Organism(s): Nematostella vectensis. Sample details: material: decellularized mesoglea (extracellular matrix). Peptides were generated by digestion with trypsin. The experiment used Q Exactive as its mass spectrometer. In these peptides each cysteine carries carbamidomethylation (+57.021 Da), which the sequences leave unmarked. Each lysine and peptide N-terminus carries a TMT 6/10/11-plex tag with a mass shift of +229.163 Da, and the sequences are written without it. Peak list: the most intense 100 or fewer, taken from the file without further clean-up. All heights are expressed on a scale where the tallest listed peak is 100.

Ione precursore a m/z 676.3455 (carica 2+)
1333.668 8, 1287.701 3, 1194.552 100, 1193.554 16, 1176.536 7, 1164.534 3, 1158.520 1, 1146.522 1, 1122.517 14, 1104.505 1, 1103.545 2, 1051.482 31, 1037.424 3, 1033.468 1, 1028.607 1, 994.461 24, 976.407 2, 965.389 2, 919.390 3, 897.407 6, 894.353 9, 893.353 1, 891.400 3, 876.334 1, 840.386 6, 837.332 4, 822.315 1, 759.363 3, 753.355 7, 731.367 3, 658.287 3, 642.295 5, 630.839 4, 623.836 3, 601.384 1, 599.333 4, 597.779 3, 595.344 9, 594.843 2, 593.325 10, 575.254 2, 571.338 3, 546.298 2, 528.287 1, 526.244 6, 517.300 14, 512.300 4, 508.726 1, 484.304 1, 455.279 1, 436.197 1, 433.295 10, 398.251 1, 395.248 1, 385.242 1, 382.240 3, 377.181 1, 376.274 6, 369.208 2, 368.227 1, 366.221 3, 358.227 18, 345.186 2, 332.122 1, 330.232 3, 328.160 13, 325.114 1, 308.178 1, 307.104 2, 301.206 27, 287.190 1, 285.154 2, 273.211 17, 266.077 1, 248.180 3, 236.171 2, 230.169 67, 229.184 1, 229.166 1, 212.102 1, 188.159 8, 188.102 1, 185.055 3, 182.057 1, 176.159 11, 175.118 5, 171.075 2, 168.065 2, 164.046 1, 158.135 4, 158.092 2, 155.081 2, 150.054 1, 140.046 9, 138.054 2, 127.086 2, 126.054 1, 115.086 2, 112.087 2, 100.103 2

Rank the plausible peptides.
AGPGSCCGK, probability 99%

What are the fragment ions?
230.169: tag ion; 1051.482: y8; 301.206: b1; 994.461: y7; 358.227: b2; 273.211: a1; 433.295: y2; 593.325: y3; 753.355: y4; 376.274: y1; 897.407: y6; 526.244: y8++; 840.386: y5; 599.333: b5; 512.300: b4; 330.232: a2; 759.363: b6; 891.400: a7; 731.367: a6; 919.390: b7; 571.338: a5; 976.407: b8; 455.279: b3; 212.102: int(GPG); 377.181: y4++; 1033.468: y8-H2O; 484.304: a4

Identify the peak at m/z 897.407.
Peak m/z 897.407 -> y6: the last 6 residues (GSCCGK), charge 1+.

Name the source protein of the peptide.
Tetraspanin (NEMVEDRAFT_v1g233752, A7SZI2), residues 161 to 169.

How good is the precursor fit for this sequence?
Since the calculated m/z is 676.3468, the error works out to -1.9 ppm.